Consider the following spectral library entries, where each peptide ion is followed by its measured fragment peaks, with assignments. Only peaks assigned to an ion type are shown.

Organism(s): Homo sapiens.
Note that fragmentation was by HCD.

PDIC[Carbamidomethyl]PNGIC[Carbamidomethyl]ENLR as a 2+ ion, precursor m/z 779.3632
<peaks>
133.0429,9 = immonium C(cam)
175.1190,11 = y1
185.0921,12 = a2
212.1029,14 = internal-PN
213.0869,63 = b2
326.1708,29 = b3
402.2452,6 = y3
458.2063,15 = a4
486.2011,11 = b4
536.7628,6 = y9 2+
691.3192,12 = y5
804.4056,4 = y6
861.4238,14 = y7
975.4675,9 = y8
1055.4928,9 = y9-NH3
1072.5194,100 = y9
1232.5499,28 = y10
1345.6401,7 = y11
1460.6594,6 = y12
</peaks>
P(correct): 0.99

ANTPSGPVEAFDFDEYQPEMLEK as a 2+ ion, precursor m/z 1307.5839
<peaks>
181.0970,6 = internal-TP-H2O
186.0870,8 = b2
199.1074,5 = internal-TP
227.1025,7 = internal-PE
276.1555,6 = y2
287.1341,8 = b3
358.1422,7 = internal-PEM
389.2386,11 = y3
438.2343,11 = internal-PSGPV
471.2256,6 = internal-PEML
510.2288,7 = b6-H2O
520.2795,13 = y4
567.2770,11 = internal-PSGPVE
600.2684,8 = internal-PEMLE
649.3224,6 = y5
746.3737,100 = y6
857.4044,13 = y7-NH3
874.4329,11 = y7
1037.4956,14 = y8
1164.5214,32 = y20 2+
1166.5365,12 = y9
1215.0503,7 = y21 2+
1281.5654,14 = y10
1428.6331,20 = y11
1543.6604,24 = y12
1690.7301,28 = y13
1761.7659,29 = y14
1890.8101,21 = y15
2086.9429,13 = y17
2143.9592,9 = y18
2328.0518,6 = y20
</peaks>
P(correct): 0.99